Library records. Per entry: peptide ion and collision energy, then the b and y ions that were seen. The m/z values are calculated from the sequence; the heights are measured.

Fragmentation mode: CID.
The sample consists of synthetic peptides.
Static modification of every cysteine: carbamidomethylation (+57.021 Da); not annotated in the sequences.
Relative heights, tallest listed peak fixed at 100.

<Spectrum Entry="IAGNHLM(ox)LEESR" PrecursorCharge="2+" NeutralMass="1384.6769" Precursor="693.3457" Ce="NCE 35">
<masses>262.1510 391.1936 493.2518 515.7529 520.2361 572.7744 601.2852 606.3358 633.3203 636.8037 753.3712 780.3557 866.4553 893.4397 995.4979 1030.4987 1124.5405 1201.5630</masses>
<heights>53.3 20.0 33.3 26.7 20.0 20.0 100.0 40.0 33.3 53.3 13.3 53.3 13.3 60.0 26.7 46.7 40.0 13.3</heights>
<annotation>"y2" "y3" "b5" "y8 2+" "y4" "y9 2+" "y10 2+" "b6" "y5" "y11 2+" "b7" "y6" "b8" "y7" "b9" "y8" "b10" "y10"</annotation>
</Spectrum>

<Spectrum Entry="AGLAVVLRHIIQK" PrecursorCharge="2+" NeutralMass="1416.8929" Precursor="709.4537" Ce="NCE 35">
<masses>242.1499 275.1714 313.1870 388.2554 390.7581 397.7534 412.2554 454.2954 459.2876 501.3395 503.8297 511.3239 515.8297 553.3638 572.3717 588.8824 624.4079 636.4009 638.3984 645.4244 673.9352 780.5090 794.4995 907.5836 917.5679 1006.6520 1030.6520 1105.7205 1143.7361 1176.7576 1271.7947 1289.8416</masses>
<heights>8.0 7.0 8.0 15.0 2.0 2.0 9.0 2.0 17.0 22.0 5.0 8.0 34.0 12.0 43.0 13.0 9.0 100.0 18.0 45.0 12.0 24.0 16.0 27.0 21.0 30.0 46.0 7.0 68.0 5.0 9.0 6.0</heights>
<annotation>"b3" "y2" "b4" "y3" "b8 2+" "y6 2+" "b5" "y7 2+" "b9 2+" "y4" "y8 2+" "b6" "b10 2+" "y9 2+" "b11 2+" "y10 2+" "b7" "b12 2+" "y5" "y11 2+" "y12 2+" "b8" "y6" "y7" "b9" "y8" "b10" "y9" "b11" "y10" "b12" "y11"</annotation>
</Spectrum>

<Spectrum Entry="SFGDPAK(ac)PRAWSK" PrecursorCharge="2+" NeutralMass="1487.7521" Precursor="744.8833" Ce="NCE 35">
<masses>235.1077 407.1561 457.7640 491.2613 541.8089 575.2460 599.3224 627.8331 671.8306 701.3673 914.5207 985.5578 998.5054 1069.5425 1082.6106 1254.6589 1255.6218 1342.6538</masses>
<heights>2.0 4.0 2.0 1.0 100.0 2.0 3.0 10.0 2.0 3.0 6.0 3.0 2.0 1.0 23.0 2.0 4.0 2.0</heights>
<annotation>"b2" "b4" "y7 2+" "y4" "y9 2+" "b6" "y10 2+" "y11 2+" "b12 2+" "y12 2+" "y7" "y8" "b9" "b10" "y9" "y11" "b11" "b12"</annotation>
</Spectrum>

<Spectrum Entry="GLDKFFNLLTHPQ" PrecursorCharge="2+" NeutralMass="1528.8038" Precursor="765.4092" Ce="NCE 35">
<masses>244.1292 381.1881 414.2347 468.2529 482.2358 561.3031 595.3198 622.8430 643.8482 680.3564 692.3746 708.3715 736.8984 822.4145 935.4985 969.5153 1048.5826 1116.5836 1149.6302 1286.6892 1383.7419</masses>
<heights>37.1 14.3 8.6 14.3 20.0 34.3 42.8 40.0 8.6 25.7 28.6 48.6 11.4 45.7 20.0 100.0 17.1 88.6 17.1 62.8 37.1</heights>
<annotation>"y2" "y3" "b4" "b8 2+" "y4" "b5" "y5" "y10 2+" "b11 2+" "y11 2+" "b12 2+" "b6" "y12 2+" "b7" "b8" "y8" "b9" "y9" "b10" "b11" "b12"</annotation>
</Spectrum>

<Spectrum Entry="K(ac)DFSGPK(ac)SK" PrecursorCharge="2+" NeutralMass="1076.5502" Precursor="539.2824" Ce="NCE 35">
<masses>234.1448 260.6237 286.1397 337.6609 396.7162 404.2504 422.7136 433.2082 454.2296 466.2296 501.3031 520.2402 558.3246 577.2617 645.3566 674.3144 792.4250 844.4199 907.4520 931.4520</masses>
<heights>17.0 1.0 46.0 1.0 1.0 3.0 2.0 47.0 4.0 3.0 30.0 24.0 63.0 12.0 65.0 3.0 100.0 18.0 16.0 15.0</heights>
<annotation>"y2" "b4 2+" "b2" "b6 2+" "y7 2+" "y3" "b7 2+" "b3" "y8 2+" "b8 2+" "y4" "b4" "y5" "b5" "y6" "b6" "y7" "b7" "y8" "b8"</annotation>
</Spectrum>

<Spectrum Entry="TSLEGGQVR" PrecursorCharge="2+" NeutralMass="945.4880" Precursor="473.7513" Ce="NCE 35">
<masses>175.1190 189.0870 274.1874 302.1711 379.7114 402.2459 423.2274 431.2137 459.2674 488.2351 516.2889 545.2566 645.3315 673.3151 758.4155 772.3835 845.4476</masses>
<heights>6.0 14.0 8.0 9.0 65.0 4.0 7.0 40.0 24.0 4.0 100.0 2.0 79.0 4.0 54.0 5.0 2.0</heights>
<annotation>"y1" "b2" "y2" "b3" "y7 2+" "y3" "y8 2+" "b4" "y4" "b5" "y5" "b6" "y6" "b7" "y7" "b8" "y8"</annotation>
</Spectrum>

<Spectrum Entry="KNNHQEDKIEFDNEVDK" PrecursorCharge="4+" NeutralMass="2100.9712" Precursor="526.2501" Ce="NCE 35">
<masses>243.1452 262.1397 302.6505 332.1616 357.1881 360.1639 361.2082 376.1777 412.8751 433.6912 451.2174 461.8932 490.2508 494.2316 494.2470 498.2195 500.2356 536.9178 538.2499 554.7615 581.2640 582.6041 604.2937 614.2869 618.8090 620.6184 622.3056 652.6292 658.6327 676.3224 692.3362 719.3206 740.8438 749.8497 751.3482 804.8730 806.8712 866.3890 871.3925 873.4025 920.9266 978.4401 987.4454 995.4316 1108.5157</masses>
<heights>7.0 18.0 6.0 2.0 5.0 28.0 50.0 1.0 17.0 42.0 5.0 25.0 46.0 62.0 56.0 100.0 69.0 9.0 10.0 32.0 32.0 7.0 59.0 13.0 55.0 29.0 5.0 23.0 31.0 12.0 16.0 45.0 15.0 22.0 8.0 5.0 12.0 40.0 16.0 3.0 3.0 4.0 1.0 11.0 2.0</heights>
<annotation>"b2" "y2" "y5 2+" "b8 3+" "b3" "y6 2+" "y3" "b6 2+" "y10 3+" "b7 2+" "y11 3+" "b11 3+" "y4" "y12 3+" "b4" "y8 2+" "b12 3+" "y13 3+" "b13 3+" "y9 2+" "b14 3+" "y14 3+" "y5" "b15 3+" "y10 2+" "y15 3+" "b5" "b16 3+" "y16 3+" "y11 2+" "b11 2+" "y6" "y12 2+" "b12 2+" "b6" "y13 2+" "b13 2+" "y7" "b14 2+" "y14 2+" "b15 2+" "b16 2+" "y16 2+" "y8" "y9"</annotation>
</Spectrum>

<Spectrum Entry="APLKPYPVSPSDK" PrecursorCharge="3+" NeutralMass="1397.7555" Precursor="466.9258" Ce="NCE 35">
<masses>169.0972 223.6159 267.1319 282.1812 335.6998 349.1718 365.1925 384.2262 410.2762 433.7604 446.2245 477.2764 495.2505 507.3289 533.2566 559.2980 615.8401 626.8323 632.3250 664.3665 670.3923 729.3777 866.5134 953.5455 989.4938</masses>
<heights>5.6 6.7 14.4 2.2 11.1 6.7 40.0 84.4 3.3 96.7 30.0 12.2 2.2 1.1 100.0 5.6 33.3 1.1 23.3 21.1 25.6 10.0 6.7 2.2 4.4</heights>
<annotation>"b2" "y4 2+" "y5 2+" "b3" "b6 2+" "y3" "y7 2+" "b7 2+" "b4" "b8 2+" "y4" "b9 2+" "y9 2+" "b5" "y5" "y10 2+" "y11 2+" "b12 2+" "y6" "y12 2+" "b6" "y7" "b8" "b9" "y9"</annotation>
</Spectrum>

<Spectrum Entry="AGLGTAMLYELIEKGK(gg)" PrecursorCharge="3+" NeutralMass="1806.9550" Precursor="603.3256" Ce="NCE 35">
<masses>242.1499 261.1557 288.1610 299.1714 318.1772 344.7030 400.2191 401.2451 446.2722 465.7664 471.2562 547.2980 575.3148 669.3603 688.3988 704.8788 715.3807 745.8998 755.4027 774.4105 783.9135 801.4828 840.4554 868.9662 878.4440 930.5255 1007.4866 1093.5887 1120.5707 1362.6974</masses>
<heights>8.0 6.0 2.0 3.0 8.0 7.0 4.0 7.0 12.0 3.0 5.0 10.0 71.0 17.0 26.0 18.0 7.0 5.0 31.0 25.0 100.0 10.0 55.0 22.0 2.0 3.0 6.0 2.0 6.0 1.0</heights>
<annotation>"b3" "y1" "y4 2+" "b4" "y2" "y5 2+" "b5" "y6 2+" "y3" "y7 2+" "b6" "y8 2+" "y4" "y10 2+" "y5" "y11 2+" "b8" "b14 2+" "y12 2+" "b15 2+" "y13 2+" "y6" "y14 2+" "y15 2+" "b9" "y7" "b10" "y8" "b11" "b13"</annotation>
</Spectrum>

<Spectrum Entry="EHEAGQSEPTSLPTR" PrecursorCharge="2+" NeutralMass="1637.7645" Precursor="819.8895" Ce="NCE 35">
<masses>267.1088 373.2194 396.1514 467.1885 486.3035 524.2100 573.3355 577.2415 633.7835 652.2686 674.3832 682.3099 686.8388 739.3005 755.3682 771.4359 868.3431 900.4785 987.5106 1066.4436 1115.5691 1153.4756 1172.5906 1243.6277 1266.5597 1372.6703 1464.6602</masses>
<heights>6.0 49.0 10.0 4.0 13.0 4.0 8.0 2.0 19.0 15.0 3.0 2.0 4.0 7.0 17.0 100.0 26.0 18.0 35.0 2.0 8.0 5.0 25.0 23.0 25.0 20.0 2.0</heights>
<annotation>"b2" "y3" "b3" "b4" "y4" "b5" "y5" "b11 2+" "b12 2+" "b6" "y6" "b13 2+" "y13 2+" "b7" "y14 2+" "y7" "b8" "y8" "y9" "b10" "y10" "b11" "y11" "y12" "b12" "y13" "b14"</annotation>
</Spectrum>

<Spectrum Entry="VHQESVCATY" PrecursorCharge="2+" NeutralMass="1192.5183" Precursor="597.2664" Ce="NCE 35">
<masses>182.0812 237.1346 283.1288 354.1660 420.6871 456.2056 494.2358 506.7295 514.1966 581.2678 613.2650 680.3362 700.2971 840.3669 911.4040 957.3982 1012.4517</masses>
<heights>12.9 6.5 32.3 8.1 3.2 14.5 8.1 100.0 50.0 8.1 4.8 62.9 3.2 29.0 59.7 3.2 32.3</heights>
<annotation>"y1" "b2" "y2" "y3" "b7 2+" "b8 2+" "b4" "b9 2+" "y4" "b5" "y5" "b6" "y6" "b7" "b8" "y8" "b9"</annotation>
</Spectrum>

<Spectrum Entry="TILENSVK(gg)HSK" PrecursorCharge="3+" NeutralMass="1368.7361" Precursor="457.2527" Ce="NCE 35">
<masses>215.1390 521.7675 568.8066 578.3094 634.8515</masses>
<heights>7.0 4.0 1.0 100.0 1.0</heights>
<annotation>"b2" "y8 2+" "b9 2+" "y9 2+" "y10 2+"</annotation>
</Spectrum>

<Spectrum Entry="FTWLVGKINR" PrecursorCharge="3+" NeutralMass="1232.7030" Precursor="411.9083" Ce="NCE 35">
<masses>249.1234 294.1848 343.7190 400.2610 402.2459 493.3007 543.8246 587.3624 686.4308</masses>
<heights>11.0 2.0 5.0 10.0 2.0 100.0 28.0 1.0 1.0</heights>
<annotation>"b2" "y5 2+" "y6 2+" "y7 2+" "y3" "y8 2+" "y9 2+" "y5" "y6"</annotation>
</Spectrum>

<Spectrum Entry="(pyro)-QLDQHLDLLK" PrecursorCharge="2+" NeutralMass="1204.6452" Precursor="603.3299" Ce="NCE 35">
<masses>225.1234 260.1969 340.1503 369.7291 373.2809 417.1931 433.7584 468.2089 473.7351 488.3079 491.2718 605.2678 718.3519 738.4509 833.3788 866.5094 946.4629 981.5364 1059.5470</masses>
<heights>6.0 18.0 14.0 9.0 67.0 4.0 17.0 4.0 5.0 62.0 31.0 1.0 42.0 78.0 100.0 2.0 72.0 2.0 69.0</heights>
<annotation>"b2" "y2" "b3" "y6 2+" "y3" "b7 2+" "y7 2+" "b4" "b8 2+" "y4" "y8 2+" "b5" "b6" "y6" "b7" "y7" "b8" "y8" "b9"</annotation>
</Spectrum>